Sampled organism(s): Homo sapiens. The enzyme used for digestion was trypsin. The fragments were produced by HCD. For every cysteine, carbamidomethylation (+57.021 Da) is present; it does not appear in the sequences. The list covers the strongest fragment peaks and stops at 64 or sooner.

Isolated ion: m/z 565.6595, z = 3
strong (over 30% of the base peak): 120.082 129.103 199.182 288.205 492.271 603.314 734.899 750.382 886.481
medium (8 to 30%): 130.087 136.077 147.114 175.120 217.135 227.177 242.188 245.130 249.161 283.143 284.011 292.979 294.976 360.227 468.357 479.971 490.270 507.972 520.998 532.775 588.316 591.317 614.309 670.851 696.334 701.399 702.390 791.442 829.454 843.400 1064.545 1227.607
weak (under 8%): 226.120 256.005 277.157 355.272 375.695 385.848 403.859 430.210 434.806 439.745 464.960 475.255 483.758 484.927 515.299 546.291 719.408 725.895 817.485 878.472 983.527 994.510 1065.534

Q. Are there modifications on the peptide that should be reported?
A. Modifications to report: none.

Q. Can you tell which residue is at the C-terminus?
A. Lysine, K.

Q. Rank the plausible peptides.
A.
* LLKLYADKFGADNVK - 0.99

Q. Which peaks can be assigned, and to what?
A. 129.103: y1-H2O, 199.182: a2, 603.314: y6, 734.899: y13^2, 750.382: y7, 120.082: F immonium, 670.851: y12^2, 614.309: y11^2, 490.270: y13^3, 147.114: y1, 468.357: b4, 227.177: b2, 791.442: y14^2, 136.077: Y immonium, 1064.545: y10, 130.087: y1-NH3, 532.775: y10^2, 360.227: y3, 1227.607: y11, 375.695: y7^2, 878.472: y8, 546.291: y5, 355.272: b3, 817.485: b7, 725.895: y13-H2O^2, 439.745: y8^2, 475.255: y4